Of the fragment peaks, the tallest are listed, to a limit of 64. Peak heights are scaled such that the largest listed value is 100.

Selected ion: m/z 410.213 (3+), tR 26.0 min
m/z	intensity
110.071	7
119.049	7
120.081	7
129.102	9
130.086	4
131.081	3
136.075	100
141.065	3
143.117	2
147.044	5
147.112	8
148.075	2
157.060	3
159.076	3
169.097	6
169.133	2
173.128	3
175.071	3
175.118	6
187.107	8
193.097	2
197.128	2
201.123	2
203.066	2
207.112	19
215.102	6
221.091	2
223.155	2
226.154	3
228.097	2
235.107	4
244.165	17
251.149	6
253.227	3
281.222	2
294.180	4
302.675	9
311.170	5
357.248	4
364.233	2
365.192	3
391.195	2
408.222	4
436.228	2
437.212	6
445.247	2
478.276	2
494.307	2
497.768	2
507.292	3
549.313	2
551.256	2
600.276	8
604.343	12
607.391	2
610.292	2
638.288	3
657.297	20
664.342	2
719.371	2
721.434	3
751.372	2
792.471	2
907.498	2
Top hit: YASS(+27.99)ANLHLPK (confidence 80%) or YAS(+27.99)SANLHLPK (confidence 5%)
Same sequence; the site is what is uncertain.
Protein's organism: Bos taurus
Matched peaks for the first candidate:
- 110.071: imm(H)
- 129.102: y1-H2O
- 130.086: y1-NH3
- 131.081: AS-CO internal
- 136.075: imm(Y)
- 141.065: AS-H2O internal
- 147.112: y1
- 159.076: AS internal
- 175.071: SS(+27.99)-CO internal
- 203.066: SS(+27.99) internal
- 207.112: a2
- 223.155: LH-CO internal
- 226.154: y2-H2O
- 235.107: b2
- 244.165: y2
- 251.149: LH internal
- 357.248: y3
- 364.233: LHL internal
- 365.192: NLH internal
- 436.228: ANLH internal
- 445.247: y8-H2O(2+)
- 478.276: NLHL internal
- 494.307: y4
- 497.768: y9(2+)
- 607.391: y5
- 721.434: y6
- 792.471: y7
- 907.498: y8

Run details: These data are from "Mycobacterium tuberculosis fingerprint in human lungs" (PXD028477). The study's record names Homo sapiens and Mycobacterium tuberculosis H37Rv. Conditions of this sample: material: exhaled breath condensate; extract: total protein, trypsin digest. Enzymatic digestion was performed using trypsin. Instrument used: Q Exactive HF-X.